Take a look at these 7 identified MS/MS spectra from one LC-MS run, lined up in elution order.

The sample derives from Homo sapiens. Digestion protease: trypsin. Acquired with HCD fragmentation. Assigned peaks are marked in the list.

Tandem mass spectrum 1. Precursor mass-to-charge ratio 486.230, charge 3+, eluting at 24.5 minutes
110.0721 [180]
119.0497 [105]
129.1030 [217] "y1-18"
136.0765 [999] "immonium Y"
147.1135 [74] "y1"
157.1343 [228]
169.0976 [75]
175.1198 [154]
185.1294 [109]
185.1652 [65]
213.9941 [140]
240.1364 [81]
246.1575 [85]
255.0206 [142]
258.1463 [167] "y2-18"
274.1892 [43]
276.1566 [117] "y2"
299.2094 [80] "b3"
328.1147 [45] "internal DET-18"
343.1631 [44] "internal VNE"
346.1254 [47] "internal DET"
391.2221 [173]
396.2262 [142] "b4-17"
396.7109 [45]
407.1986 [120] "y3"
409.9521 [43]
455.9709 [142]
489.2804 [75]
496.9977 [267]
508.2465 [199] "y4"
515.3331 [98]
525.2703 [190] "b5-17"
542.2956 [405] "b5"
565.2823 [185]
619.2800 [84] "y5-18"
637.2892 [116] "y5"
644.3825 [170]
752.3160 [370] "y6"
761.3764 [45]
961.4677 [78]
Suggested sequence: KAVNEYDETMEK
Reliability: fairly confident
Monoisotopic mass: 1455.6552 Da

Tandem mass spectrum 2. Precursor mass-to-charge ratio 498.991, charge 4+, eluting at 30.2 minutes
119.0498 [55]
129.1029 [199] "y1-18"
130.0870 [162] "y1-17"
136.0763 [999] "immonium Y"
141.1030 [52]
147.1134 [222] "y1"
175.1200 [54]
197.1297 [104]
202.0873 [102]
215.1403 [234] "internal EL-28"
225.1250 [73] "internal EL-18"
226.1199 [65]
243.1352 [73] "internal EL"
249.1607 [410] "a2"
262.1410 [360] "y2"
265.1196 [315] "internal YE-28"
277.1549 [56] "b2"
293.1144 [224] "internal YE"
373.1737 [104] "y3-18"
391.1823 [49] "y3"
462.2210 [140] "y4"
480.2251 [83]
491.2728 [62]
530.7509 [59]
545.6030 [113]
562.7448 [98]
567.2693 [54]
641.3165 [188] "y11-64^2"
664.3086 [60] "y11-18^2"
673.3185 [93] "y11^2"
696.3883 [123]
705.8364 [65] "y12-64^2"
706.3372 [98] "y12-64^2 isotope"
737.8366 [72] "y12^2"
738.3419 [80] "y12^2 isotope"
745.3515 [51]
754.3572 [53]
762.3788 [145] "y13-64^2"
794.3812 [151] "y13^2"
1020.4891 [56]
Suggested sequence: LYELESHRDQM(+15.99)IAEDK
Reliability: confident
Monoisotopic mass: 1991.9259 Da

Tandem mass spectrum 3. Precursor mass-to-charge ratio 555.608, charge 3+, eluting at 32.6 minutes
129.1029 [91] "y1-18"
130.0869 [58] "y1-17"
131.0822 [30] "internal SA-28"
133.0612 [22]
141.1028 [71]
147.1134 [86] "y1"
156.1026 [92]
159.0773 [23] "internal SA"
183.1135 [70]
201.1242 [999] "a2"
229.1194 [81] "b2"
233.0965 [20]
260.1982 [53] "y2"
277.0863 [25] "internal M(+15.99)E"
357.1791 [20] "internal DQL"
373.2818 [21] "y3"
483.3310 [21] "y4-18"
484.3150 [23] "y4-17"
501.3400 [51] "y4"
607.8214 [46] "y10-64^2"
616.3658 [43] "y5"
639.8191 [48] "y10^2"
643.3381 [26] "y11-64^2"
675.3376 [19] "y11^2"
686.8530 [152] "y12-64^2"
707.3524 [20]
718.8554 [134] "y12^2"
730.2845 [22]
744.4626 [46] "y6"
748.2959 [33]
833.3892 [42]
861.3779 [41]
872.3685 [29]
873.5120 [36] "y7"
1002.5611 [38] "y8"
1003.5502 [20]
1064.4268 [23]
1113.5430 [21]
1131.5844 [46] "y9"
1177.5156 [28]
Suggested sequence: DISAM(+15.99)EEEKDQLIK
Reliability: confident
Monoisotopic mass: 1663.7975 Da

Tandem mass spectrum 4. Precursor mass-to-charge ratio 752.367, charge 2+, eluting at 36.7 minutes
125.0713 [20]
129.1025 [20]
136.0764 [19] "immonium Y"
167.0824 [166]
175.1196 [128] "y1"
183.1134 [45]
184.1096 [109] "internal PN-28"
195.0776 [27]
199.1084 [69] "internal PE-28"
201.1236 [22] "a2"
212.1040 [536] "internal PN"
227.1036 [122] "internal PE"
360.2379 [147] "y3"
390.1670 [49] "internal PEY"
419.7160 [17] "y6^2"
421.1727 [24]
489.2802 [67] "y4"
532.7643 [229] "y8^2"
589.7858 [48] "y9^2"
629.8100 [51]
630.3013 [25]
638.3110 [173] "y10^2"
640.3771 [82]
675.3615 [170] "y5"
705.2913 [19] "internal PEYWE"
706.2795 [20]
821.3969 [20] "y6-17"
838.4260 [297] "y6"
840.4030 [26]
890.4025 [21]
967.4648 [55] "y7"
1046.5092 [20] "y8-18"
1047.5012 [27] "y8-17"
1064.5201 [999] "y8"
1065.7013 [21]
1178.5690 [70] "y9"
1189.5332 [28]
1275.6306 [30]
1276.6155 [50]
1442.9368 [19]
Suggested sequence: LDPNPEYWEGKR
Reliability: confident
Monoisotopic mass: 1502.7154 Da

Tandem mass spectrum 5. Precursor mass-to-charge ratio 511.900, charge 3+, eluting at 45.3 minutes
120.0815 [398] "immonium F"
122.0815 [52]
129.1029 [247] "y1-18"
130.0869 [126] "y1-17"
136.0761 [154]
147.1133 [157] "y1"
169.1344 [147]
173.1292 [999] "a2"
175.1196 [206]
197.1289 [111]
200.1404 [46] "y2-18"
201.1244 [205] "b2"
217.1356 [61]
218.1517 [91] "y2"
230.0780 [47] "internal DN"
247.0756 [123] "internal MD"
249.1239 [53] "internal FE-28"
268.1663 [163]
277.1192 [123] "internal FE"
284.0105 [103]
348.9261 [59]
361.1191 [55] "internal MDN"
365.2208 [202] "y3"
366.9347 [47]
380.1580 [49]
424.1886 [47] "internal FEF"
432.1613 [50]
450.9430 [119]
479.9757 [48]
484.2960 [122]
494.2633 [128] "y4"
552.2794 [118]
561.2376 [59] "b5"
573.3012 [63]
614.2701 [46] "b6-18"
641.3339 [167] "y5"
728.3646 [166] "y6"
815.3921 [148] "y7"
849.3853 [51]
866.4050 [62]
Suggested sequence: SLMDNASSSFEFAK
Reliability: fairly confident
Monoisotopic mass: 1532.6817 Da

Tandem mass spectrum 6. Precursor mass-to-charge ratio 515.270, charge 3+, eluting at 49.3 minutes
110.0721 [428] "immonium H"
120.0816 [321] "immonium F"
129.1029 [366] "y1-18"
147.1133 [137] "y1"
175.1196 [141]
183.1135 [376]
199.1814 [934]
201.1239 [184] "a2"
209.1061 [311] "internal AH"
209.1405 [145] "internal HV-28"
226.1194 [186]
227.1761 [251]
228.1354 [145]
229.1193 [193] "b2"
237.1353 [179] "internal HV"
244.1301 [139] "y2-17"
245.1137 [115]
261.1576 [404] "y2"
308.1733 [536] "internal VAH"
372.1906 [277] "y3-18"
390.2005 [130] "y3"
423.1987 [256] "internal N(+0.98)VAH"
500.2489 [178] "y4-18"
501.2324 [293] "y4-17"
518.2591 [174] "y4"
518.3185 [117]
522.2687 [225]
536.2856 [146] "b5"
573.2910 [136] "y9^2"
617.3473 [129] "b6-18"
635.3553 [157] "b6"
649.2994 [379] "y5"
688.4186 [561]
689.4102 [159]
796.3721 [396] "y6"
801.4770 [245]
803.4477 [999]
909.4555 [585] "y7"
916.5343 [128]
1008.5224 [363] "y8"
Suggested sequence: LN(+0.98)VAHVLFMQENK
Reliability: confident
Monoisotopic mass: 1542.7864 Da

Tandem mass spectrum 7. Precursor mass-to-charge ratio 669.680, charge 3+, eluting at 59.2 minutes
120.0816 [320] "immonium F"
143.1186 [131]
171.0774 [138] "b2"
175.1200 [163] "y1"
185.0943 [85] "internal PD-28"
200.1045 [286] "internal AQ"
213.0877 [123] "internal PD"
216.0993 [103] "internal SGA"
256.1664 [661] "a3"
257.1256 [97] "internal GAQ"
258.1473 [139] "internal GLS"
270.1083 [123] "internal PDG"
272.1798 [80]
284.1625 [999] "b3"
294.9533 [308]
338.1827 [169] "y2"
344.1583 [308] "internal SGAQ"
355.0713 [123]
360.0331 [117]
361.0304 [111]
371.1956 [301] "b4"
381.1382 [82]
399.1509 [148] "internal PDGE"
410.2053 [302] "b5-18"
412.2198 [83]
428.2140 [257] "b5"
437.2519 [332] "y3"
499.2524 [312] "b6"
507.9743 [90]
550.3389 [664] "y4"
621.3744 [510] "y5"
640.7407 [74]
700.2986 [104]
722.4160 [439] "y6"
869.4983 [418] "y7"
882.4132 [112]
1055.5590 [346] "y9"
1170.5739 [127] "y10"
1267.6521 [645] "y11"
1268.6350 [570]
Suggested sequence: (+42.01)-AGLSGAQIPDGEFTALVYR
Reliability: confident
Monoisotopic mass: 2006.0109 Da